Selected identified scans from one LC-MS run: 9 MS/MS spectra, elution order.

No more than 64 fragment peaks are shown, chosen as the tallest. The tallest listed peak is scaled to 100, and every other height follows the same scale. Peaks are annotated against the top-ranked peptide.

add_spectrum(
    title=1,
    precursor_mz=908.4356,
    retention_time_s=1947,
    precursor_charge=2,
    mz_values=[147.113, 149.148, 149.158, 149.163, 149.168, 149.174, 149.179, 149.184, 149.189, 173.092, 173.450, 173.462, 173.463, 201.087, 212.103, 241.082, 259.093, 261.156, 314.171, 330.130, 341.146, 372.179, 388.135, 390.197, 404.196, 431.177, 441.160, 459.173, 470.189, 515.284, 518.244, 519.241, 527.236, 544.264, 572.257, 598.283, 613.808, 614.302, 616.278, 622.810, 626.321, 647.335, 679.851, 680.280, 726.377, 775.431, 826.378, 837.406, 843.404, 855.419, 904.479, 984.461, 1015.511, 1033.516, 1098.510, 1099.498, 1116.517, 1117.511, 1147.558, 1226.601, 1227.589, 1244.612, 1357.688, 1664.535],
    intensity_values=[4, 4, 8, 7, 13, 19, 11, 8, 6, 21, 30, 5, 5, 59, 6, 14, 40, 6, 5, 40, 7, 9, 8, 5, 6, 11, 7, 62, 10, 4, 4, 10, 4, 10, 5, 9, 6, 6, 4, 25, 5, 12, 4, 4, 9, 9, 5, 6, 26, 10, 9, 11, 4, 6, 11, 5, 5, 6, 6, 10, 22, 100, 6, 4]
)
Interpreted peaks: y1 (147.11); y2 (261.16); y3 (390.20); y4 (519.24); y5 (647.34); y6 (775.43); y7 (904.48); y8 (1033.52); y9 (1147.56); y10 (1244.61); y10^2 (622.81); y11 (1357.69); b2 (201.09); b3 (330.13); b4 (459.17); b5 (572.26); y8-H2O (1015.51); y10-H2O (1226.60); y10-NH3 (1227.59); y10-H2O^2 (613.81); y10-NH3^2 (614.30); b4-H2O (441.16); b14-H2O^2 (826.38); a2 (173.09); a4 (431.18); a5 (544.26); internal-PN (212.10); internal-EE-H2O (241.08); internal-EE (259.09); internal-PNE (341.15); internal-EEI (372.18); internal-EEE (388.14); internal-PNEE (470.19); internal-EEKK (515.28); internal-PNEEK (598.28); internal-PNEEKK (726.38)
ID: AEEEIPNEEKKEENK
Match confidence: almost certain
Species: Fusobacterium nucleatum

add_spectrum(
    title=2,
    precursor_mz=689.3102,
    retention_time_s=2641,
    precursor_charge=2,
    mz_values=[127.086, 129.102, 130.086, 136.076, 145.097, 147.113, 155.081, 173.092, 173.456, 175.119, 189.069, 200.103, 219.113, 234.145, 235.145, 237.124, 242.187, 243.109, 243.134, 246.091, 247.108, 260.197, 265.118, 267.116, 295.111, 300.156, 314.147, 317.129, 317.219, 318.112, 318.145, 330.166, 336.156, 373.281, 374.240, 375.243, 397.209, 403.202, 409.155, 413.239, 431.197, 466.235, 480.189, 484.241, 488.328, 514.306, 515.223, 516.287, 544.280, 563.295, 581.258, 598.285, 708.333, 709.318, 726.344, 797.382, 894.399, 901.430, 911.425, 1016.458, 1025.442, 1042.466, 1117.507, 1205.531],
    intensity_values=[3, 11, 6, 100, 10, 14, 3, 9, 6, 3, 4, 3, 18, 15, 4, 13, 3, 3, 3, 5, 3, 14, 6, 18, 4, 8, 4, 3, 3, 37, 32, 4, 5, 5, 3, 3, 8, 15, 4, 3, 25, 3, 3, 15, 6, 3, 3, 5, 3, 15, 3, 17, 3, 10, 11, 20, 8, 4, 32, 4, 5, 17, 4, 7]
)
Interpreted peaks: y1 (147.11); y2 (234.15); y3 (397.21); y4 (484.24); y5 (598.29); y6 (726.34); y7 (797.38); y8 (911.43); y9 (1042.47); y10 (1205.53); b2 (173.09); b3 (336.16); y1-H2O (129.10); y1-NH3 (130.09); y4-H2O (466.24); y5-NH3 (581.26); y6-H2O (708.33); y6-NH3 (709.32); y8-NH3 (894.40); y9-NH3 (1025.44); b2-H2O (155.08); b3-H2O (318.15); a2 (145.10); internal-AQ (200.10); internal-TY-CO (237.12); internal-QN (243.11); internal-MN (246.09); internal-TY-H2O (247.11); internal-TY (265.12); internal-YM-CO (267.12); internal-YM (295.11); internal-NAQ (314.15); internal-MNA (317.13); internal-YMN (409.16); internal-YMNA (480.19); imm. Y (136.08)
ID: ATYMNAQNSYSK
Match confidence: almost certain
Species: Fusobacterium nucleatum

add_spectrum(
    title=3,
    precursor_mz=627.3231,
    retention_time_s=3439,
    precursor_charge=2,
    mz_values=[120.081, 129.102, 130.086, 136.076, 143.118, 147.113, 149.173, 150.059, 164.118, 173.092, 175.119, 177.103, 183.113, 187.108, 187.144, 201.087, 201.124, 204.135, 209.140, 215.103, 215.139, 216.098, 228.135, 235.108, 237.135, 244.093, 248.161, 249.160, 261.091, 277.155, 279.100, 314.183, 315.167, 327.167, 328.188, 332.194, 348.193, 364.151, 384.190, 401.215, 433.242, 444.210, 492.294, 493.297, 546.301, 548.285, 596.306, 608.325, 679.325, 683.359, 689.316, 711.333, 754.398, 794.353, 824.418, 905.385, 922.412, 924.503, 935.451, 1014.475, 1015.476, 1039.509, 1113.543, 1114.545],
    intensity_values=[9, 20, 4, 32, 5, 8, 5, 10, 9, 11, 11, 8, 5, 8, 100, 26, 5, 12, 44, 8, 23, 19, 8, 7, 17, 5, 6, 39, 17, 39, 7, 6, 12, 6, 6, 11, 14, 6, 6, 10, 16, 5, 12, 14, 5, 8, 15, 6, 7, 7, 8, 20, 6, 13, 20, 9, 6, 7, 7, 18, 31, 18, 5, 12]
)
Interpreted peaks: y1 (147.11); y2 (204.14); y3 (332.19); y4 (433.24); y5 (596.31); y6 (711.33); y7 (824.42); y9 (1039.51); b2 (215.14); y1-H2O (129.10); y1-NH3 (130.09); y2-NH3 (187.11); y3-H2O (314.18); y3-NH3 (315.17); y8-NH3 (935.45); a2 (187.14); internal-SQLD (444.21); imm. Y (136.08)
ID: TLSQLDYTQGK
Match confidence: almost certain
Species: Fusobacterium nucleatum

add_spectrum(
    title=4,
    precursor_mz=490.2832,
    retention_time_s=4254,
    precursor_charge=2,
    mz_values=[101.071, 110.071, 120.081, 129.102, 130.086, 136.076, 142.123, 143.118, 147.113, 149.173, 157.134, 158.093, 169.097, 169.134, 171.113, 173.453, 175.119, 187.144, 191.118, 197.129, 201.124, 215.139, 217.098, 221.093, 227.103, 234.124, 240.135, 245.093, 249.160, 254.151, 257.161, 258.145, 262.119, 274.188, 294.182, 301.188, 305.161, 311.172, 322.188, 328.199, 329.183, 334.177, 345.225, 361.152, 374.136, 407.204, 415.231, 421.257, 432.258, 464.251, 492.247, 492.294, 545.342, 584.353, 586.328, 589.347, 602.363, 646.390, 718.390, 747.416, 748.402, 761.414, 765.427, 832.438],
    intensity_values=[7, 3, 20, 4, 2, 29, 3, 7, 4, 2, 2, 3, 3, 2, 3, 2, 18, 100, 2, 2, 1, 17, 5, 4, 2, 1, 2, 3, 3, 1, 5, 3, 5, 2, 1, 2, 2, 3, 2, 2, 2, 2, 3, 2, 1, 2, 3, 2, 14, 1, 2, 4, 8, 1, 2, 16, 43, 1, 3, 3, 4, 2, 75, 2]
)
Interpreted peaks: y1 (175.12); y2 (274.19); y3 (345.23); y4 (432.26); y5 (545.34); y6 (602.36); y7 (765.43); b2 (215.14); y1-NH3 (158.09); y2-NH3 (257.16); y3-NH3 (328.20); y4-NH3 (415.23); y6-H2O (584.35); y7-H2O (747.42); y7-NH3 (748.40); b2-H2O (197.13); a2 (187.14); internal-GL-CO (143.12); internal-GL (171.11); internal-LS (201.12); internal-YG (221.09); internal-GLS-H2O (240.14); internal-GLS (258.15); internal-GLSA (329.18); internal-LYG (334.18); imm. Y (136.08)
ID: TLYGLSAVR
Match confidence: almost certain
Species: Fusobacterium nucleatum

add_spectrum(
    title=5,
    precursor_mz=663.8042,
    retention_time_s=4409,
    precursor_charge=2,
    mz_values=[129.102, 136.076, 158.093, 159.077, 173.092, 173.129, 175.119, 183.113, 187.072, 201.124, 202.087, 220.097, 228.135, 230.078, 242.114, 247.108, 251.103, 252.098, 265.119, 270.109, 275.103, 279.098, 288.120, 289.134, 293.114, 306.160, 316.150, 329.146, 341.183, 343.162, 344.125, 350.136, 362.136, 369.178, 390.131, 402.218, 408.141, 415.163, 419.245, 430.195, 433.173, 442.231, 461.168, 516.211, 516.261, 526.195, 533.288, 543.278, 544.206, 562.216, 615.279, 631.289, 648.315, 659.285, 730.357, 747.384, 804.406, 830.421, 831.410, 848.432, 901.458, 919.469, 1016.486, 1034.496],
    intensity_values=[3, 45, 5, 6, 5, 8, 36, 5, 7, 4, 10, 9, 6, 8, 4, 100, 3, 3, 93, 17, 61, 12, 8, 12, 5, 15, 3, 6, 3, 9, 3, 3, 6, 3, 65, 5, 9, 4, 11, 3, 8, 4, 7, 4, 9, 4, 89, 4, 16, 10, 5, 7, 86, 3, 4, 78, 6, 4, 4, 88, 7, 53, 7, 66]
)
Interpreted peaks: y1 (175.12); y2 (306.16); y3 (419.25); y4 (533.29); y5 (648.32); y6 (747.38); y7 (848.43); y8 (919.47); y9 (1034.50); b2 (293.11); b3 (408.14); y1-NH3 (158.09); y2-NH3 (289.13); y3-NH3 (402.22); y4-NH3 (516.26); y5-NH3 (631.29); y5-NH3^2 (316.15); y6-NH3 (730.36); y7-H2O (830.42); y7-NH3 (831.41); y8-H2O (901.46); y9-H2O (1016.49); b2-H2O (275.10); b3-H2O (390.13); b4-H2O (461.17); b5-H2O (562.22); a2 (265.12); internal-DA-CO (159.08); internal-AT (173.09); internal-TV-CO (173.13); internal-TV-H2O (183.11); internal-DA (187.07); internal-TV (201.12); internal-NL (228.14); internal-DN (230.08); internal-YD-CO (251.10); internal-DAT-H2O (270.11); internal-YD (279.10); internal-DAT (288.12); internal-VDN (329.15); internal-DNL (343.16); internal-YDA (350.14); internal-TVDN (430.20); internal-VDNL (442.23); imm. Y (136.08)
ID: EYDATVDNLMR
Match confidence: almost certain
Species: Fusobacterium nucleatum

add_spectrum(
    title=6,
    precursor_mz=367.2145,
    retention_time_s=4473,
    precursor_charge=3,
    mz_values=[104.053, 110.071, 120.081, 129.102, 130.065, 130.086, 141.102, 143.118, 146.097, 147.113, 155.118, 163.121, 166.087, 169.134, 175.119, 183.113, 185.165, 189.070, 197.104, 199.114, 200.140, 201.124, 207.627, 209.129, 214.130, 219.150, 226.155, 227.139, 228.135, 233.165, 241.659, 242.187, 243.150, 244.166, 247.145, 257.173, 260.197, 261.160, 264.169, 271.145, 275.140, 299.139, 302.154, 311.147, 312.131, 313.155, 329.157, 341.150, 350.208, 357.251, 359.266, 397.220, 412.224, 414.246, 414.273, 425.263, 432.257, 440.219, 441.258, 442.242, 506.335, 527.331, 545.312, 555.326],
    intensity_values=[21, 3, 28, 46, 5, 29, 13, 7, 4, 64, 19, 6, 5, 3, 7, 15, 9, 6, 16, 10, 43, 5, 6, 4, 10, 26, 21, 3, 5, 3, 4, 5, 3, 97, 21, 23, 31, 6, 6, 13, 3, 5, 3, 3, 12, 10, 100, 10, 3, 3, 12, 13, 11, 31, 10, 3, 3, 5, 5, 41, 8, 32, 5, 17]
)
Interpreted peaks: y1 (147.11); y2 (244.17); y3 (357.25); y4 (414.27); y5 (545.31); b2 (214.13); b3 (329.16); b4 (442.24); b5 (555.33); y1-H2O (129.10); y1-NH3 (130.09); y2-H2O (226.16); y2-NH3 (227.14); b2-NH3 (197.10); b3-H2O (311.15); b3-NH3 (312.13); a4 (414.25); a5 (527.33); internal-MG (189.07); internal-LMG (302.15); imm. M (104.05)
ID: GRDLLMGLPK
Match confidence: almost certain
Species: Fusobacterium nucleatum

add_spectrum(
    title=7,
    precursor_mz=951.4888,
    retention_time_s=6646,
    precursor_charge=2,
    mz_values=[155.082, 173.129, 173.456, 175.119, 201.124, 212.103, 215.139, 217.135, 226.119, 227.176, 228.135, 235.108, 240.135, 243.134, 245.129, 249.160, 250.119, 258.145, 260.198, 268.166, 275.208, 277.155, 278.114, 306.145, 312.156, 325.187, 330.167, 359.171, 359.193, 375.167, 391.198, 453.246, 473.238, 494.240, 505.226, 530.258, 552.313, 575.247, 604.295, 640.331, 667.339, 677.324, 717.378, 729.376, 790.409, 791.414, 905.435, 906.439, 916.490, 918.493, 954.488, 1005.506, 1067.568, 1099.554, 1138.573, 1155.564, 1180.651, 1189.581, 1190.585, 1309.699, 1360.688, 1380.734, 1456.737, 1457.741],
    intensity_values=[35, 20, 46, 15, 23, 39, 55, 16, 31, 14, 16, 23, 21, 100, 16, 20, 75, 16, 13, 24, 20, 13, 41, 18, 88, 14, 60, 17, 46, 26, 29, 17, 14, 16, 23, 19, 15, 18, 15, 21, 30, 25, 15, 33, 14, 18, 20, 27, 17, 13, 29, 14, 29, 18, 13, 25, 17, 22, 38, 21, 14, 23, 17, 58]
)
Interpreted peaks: y2 (275.21); y5 (640.33); y8 (954.49); y9 (1067.57); y10 (1180.65); y11 (1309.70); y12 (1380.73); b2 (245.13); b3 (359.17); a2 (217.14)
ID: FPNYAEILSNISYDKK
Match confidence: highly likely
Species: Fusobacterium nucleatum

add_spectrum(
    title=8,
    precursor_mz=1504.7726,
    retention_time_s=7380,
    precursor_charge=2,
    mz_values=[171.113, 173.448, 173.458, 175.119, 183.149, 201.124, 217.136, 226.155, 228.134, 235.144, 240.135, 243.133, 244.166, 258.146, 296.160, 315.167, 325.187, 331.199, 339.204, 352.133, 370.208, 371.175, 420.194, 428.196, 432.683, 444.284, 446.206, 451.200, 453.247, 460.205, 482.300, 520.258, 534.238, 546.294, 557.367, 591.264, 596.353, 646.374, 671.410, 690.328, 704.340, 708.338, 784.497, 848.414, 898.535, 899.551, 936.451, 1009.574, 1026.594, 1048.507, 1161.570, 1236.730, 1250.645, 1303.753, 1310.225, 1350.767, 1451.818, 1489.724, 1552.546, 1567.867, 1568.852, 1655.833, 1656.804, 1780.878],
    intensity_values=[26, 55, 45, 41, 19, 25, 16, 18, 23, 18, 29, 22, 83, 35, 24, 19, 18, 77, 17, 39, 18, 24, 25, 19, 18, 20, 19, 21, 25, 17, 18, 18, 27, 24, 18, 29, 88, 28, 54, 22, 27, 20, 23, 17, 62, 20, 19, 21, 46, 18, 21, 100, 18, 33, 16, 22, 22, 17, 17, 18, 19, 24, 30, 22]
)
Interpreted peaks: y2 (244.17); y3 (331.20); y4 (444.28); y5 (557.37); y6 (671.41); y7 (784.50); y8 (898.54); y9 (1026.59); y11 (1236.73); y12 (1350.77); y13 (1451.82); b2 (171.11); b3 (258.15); b9 (936.45); y2-H2O (226.16); y9-NH3 (1009.57); b3-H2O (240.14); b7-H2O (704.34); internal-GSIG (315.17); internal-NPI (325.19); internal-PIQ (339.20); internal-GMY (352.13); internal-GMYV (451.20); internal-NPIQ (453.25)
ID: IGSIGMYVDTSGVNYTNPIQNLNLLSPK
Match confidence: almost certain
Species: Fusobacterium nucleatum

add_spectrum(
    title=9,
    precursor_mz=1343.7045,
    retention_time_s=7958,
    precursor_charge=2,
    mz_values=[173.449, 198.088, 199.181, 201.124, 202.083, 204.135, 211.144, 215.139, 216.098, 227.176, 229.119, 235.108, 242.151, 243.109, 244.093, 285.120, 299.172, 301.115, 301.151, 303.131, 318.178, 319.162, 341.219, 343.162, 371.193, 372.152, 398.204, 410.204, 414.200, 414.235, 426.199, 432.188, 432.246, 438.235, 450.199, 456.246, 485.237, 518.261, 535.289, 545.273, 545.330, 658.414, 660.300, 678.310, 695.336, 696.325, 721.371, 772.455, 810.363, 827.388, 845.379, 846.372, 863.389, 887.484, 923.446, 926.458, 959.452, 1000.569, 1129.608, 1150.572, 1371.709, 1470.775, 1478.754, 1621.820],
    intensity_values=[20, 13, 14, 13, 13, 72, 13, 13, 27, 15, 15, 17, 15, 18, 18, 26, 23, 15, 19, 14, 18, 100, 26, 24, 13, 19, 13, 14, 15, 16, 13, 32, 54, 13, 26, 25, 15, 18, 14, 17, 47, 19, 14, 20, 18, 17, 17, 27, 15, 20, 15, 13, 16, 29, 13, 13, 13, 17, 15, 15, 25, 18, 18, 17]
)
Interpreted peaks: y2 (204.14); y3 (318.18); b2 (235.11); b4 (450.20); b6 (678.31); b8 (863.39); y3-NH3 (301.15); y4-NH3 (414.24); b4-H2O (432.19); b5-H2O (545.27); b6-H2O (660.30); b8-H2O (845.38); b9-NH3 (959.45); internal-SNT-H2O (285.12); internal-QGI (299.17); internal-DQG (301.12); internal-SNT (303.13); internal-QLV (341.22); internal-IDN (343.16); internal-QEI (371.19); internal-NQE (372.15); internal-LDQG (414.20); internal-IDNL (456.25); internal-NQEI (485.24)
ID: FSNTLDQGIQLVNQEIDNLLINGK
Match confidence: highly likely
Species: Fusobacterium nucleatum

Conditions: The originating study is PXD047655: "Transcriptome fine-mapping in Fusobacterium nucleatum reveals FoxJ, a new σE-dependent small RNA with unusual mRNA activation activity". The sample was sourced from Fusobacterium nucleatum subsp. nucleatum ATCC 23726. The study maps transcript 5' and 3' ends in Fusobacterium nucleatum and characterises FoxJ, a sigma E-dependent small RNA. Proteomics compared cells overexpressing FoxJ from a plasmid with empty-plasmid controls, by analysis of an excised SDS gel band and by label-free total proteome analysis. Sample details: strain: ATCC 23726; material: cells; genome: NZ_CP028109.1. Peptides were produced with trypsin as the protease. Instrument: Orbitrap Fusion; fragmentation: HCD.